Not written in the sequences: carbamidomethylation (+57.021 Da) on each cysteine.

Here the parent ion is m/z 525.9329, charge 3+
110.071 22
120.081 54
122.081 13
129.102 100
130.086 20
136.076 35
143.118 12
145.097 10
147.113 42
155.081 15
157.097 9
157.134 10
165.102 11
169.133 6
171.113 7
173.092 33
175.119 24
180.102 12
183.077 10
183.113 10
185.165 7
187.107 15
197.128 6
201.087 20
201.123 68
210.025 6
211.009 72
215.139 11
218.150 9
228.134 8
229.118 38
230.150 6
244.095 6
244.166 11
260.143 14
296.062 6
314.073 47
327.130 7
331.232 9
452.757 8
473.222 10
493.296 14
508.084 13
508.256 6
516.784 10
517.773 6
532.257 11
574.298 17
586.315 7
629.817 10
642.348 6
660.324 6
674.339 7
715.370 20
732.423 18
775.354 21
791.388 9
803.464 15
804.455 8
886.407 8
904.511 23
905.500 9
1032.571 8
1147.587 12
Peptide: LDAEDLKGFEPWR - 90%
Calculated monoisotopic mass: 1574.7729 Da | Mass error: +2.5 ppm | Share of listed intensity explained: 23% | Backbone bonds with an ion: 5 of 12 | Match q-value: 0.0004 | Order not shown by the fragments: L1-D2, A3-E4, L6-K7, G8-W12
Fragment matches:
- 120.081: imm F
- 175.119: y1
- 201.123: a2
- 229.118: b2
- 516.784: y8 2+
- 574.298: y9 2+
- 629.817: y10-H2O 2+
- 674.339: y11 2+
- 791.388: y6
- 1032.571: y8
- 1147.587: y9

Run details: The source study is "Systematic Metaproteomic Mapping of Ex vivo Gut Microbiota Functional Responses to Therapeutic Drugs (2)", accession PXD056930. Recorded for this sample: organism: human gut metagenome; material: feces (ex vivo cultured gut microbiota). Digestion: trypsin. The instrument in this experiment was Orbitrap Exploris 480; ions were fragmented by HCD.